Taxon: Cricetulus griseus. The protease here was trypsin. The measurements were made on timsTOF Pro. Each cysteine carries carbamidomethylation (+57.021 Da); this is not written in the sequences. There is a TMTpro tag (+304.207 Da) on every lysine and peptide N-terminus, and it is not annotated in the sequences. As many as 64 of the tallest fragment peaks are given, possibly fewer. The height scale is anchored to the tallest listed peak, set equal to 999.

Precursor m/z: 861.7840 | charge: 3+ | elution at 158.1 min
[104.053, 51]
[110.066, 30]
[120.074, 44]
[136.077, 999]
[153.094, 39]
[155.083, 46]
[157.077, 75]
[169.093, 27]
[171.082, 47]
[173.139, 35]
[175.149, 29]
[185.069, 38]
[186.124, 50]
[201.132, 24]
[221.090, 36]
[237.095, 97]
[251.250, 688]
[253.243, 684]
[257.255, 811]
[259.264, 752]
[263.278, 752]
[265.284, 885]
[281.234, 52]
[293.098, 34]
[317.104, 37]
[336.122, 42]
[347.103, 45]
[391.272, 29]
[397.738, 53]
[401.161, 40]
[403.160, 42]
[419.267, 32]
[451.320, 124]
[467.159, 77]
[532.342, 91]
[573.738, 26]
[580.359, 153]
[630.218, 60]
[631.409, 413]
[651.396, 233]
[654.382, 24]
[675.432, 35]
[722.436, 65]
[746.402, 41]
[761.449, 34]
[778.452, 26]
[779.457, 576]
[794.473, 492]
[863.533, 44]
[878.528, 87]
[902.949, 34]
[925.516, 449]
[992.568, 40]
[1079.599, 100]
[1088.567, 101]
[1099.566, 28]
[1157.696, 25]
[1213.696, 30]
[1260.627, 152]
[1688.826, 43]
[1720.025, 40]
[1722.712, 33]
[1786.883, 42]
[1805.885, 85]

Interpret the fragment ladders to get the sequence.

With a charge of 3+, the precursor at m/z 861.7840 amounts to 2582.330 Da as a neutral molecule.

y ladder (C-terminus first), start = water + proton (19.018):
y1 451.320: +432.302 = K(+304.21)
y2 580.359: +129.039 = E
y3 651.396: +71.037 = A
y4 722.436: +71.040 = A
y5 779.457: +57.021 = G
y6 878.528: +99.071 = V
y7 992.568: +114.040 = N
y8 1079.599: +87.031 = S
What remains between the final y ion and the whole peptide (MH+)? 1503.74 = an unread stretch

Stepping through the b ions from the N-terminus, beginning from a proton (1.007):
b2 532.342: +531.335 = tentatively A + R, or L/I + N, or Q + V, after taking off the terminal +304.21, order unknown
b3 631.409: +99.067 = V
b4 794.473: +163.064 = Y
b5 925.516: +131.043 = M
b6 1088.567: +163.051 = Y
b8 1260.627: +172.060 = tentatively D + G, order unknown

From b 1260.627, y 1079.599 and the neutral mass: 244.12 = tentatively F + P, or L/I + M, order unknown

So far the sequence reads <531.335>VYMY<172.060><244.12>SNVGAAEK, with masses in place of the unread parts.

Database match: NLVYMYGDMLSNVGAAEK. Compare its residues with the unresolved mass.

The gap of 531.335 is [TMTpro]-NL, calculated 531.334.
The gap of 172.060 is GD, calculated 172.048.
The gap of 244.12 is ML, calculated 244.125.
Total: 2582.337 Da calculated, 2582.330 Da from the precursor.

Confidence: secure, 99%
Fragment annotation: 451.32 y1; 580.36 y2; 651.40 y3; 722.44 y4; 779.46 y5; 878.53 y6; 992.57 y7; 1079.60 y8; 532.34 b2; 631.41 b3; 794.47 b4; 925.52 b5; 1088.57 b6; 1260.63 b8; 761.45 y5-H2O; 1786.88 b13-H2O; 221.09 int YG; 467.16 int MYGD; 104.05 imm. M; 136.08 imm. Y